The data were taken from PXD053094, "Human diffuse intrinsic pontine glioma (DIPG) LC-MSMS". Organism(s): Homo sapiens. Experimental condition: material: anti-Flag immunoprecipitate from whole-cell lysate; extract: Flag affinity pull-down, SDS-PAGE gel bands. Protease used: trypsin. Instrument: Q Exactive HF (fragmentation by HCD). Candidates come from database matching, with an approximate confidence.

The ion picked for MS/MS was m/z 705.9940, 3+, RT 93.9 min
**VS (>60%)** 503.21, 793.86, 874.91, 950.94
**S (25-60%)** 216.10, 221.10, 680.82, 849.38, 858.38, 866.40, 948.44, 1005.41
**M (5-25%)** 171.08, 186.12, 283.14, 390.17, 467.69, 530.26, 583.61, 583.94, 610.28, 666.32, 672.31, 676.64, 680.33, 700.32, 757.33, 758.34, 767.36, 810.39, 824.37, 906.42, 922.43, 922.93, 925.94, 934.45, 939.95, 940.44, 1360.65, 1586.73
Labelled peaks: 216.10 = b2 | 221.10 = y2 | 390.17 = PYE internal | 530.26 = b5 | 610.28 = b6-NH3 | 672.31 = y17^3+ | 680.33 = b12^2+ | 700.32 = p-NH3^3+ | 757.33 = y6 | 810.39 = b14^2+ | 866.40 = b15-NH3^2+ | 874.91 = b15^2+ | 922.43 = y15^2+ | 922.93 = y15^2+ 13C | 948.44 = b16^2+ | 950.94 = y16^2+
ID: TNGKEPELLEPIPYEFMA plus a calcium ion in place of two protons (+37.947 Da), site not determined
Chance of being right: 0.40
Measured neutral mass: 2114.960 Da